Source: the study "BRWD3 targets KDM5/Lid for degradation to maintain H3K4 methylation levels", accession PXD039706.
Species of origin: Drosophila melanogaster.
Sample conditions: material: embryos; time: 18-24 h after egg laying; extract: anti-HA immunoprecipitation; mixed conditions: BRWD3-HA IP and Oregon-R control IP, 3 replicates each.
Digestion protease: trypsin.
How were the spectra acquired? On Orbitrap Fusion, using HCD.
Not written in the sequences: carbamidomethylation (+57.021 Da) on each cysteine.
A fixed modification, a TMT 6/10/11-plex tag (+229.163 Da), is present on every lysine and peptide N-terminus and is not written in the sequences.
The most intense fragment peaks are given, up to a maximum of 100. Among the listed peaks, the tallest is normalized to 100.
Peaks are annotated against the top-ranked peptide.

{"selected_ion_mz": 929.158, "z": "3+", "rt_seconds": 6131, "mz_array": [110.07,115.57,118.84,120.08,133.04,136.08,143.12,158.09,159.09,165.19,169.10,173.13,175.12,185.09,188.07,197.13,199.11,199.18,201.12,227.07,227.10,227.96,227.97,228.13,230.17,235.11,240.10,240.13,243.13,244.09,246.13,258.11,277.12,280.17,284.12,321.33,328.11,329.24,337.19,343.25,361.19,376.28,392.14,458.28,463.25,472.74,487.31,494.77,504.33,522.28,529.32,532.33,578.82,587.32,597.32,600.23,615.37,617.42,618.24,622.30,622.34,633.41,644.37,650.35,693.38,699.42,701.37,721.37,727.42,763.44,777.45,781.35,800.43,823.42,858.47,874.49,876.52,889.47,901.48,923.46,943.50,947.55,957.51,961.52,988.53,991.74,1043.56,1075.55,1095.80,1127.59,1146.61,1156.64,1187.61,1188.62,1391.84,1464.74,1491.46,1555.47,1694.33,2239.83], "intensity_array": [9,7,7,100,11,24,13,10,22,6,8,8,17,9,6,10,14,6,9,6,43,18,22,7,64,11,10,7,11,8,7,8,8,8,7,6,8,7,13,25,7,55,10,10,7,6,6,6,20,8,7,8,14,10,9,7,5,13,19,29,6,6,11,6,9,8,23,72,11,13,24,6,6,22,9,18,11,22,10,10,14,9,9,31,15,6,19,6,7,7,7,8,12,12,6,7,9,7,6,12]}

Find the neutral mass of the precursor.
2784.452 Da, the result of (m/z minus 1.00728) times 3.

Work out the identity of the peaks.
y1 +K at 376.28, y2 +Q at 504.33, y3 +L at 617.42, y4 +C at 777.45, y5 +V at 876.52, y6 +A at 947.55, b1 +L at 343.25, b5 at 727.42, b6 +F at 874.49, b7 +S at 961.52, b9 +PE at 1187.61, y2-NH3 at 487.31, a5 at 699.42, internal-PEG at 284.12, internal-FED at 392.14, internal-PEFED at 618.24, imm(F) at 120.08, imm(C(cam)) at 133.04, tag ion at 230.17, b9 isotope at 1188.62

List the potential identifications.
* LPEGTFSPEFEDFIAVCLQK (confidence 99%)